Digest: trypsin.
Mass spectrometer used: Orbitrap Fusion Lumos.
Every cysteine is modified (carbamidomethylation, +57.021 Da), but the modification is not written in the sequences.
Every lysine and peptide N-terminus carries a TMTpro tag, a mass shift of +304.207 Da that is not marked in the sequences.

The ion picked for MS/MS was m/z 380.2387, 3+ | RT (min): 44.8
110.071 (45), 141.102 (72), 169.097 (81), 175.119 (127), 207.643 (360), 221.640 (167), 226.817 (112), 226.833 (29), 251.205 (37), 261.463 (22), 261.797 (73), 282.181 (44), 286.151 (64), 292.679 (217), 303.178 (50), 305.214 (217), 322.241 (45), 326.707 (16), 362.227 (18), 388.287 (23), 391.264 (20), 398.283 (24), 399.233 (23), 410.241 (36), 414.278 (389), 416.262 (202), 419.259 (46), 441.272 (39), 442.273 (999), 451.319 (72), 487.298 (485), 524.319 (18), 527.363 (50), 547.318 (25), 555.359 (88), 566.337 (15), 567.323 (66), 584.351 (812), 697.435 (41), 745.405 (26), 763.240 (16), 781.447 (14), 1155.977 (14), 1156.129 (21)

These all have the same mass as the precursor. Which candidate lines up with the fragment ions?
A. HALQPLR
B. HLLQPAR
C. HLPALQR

Choice C, HLPALQR. Count of matched b and y ions: 4 for A, 7 for B and 12 for C.

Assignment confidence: very high, 99%
Fragment ions: 175.119 [y1]; 303.178 [y2]; 416.262 [y3]; 487.298 [y4]; 584.351 [y5]; 292.679 [y5++]; 697.435 [y6]; 442.273 [b1]; 221.640 [b1++]; 555.359 [b2]; 326.707 [b3++]; 362.227 [b4++]; 286.151 [y2-NH3]; 399.233 [y3-NH3]; 567.323 [y5-NH3]; 414.278 [a1]; 527.363 [a2]; 141.102 [int. PA-CO]; 169.097 [int. PA]; 282.181 [int. LPA]; 410.241 [int. PALQ]; 110.071 [H immonium]; 305.214 [intact tag]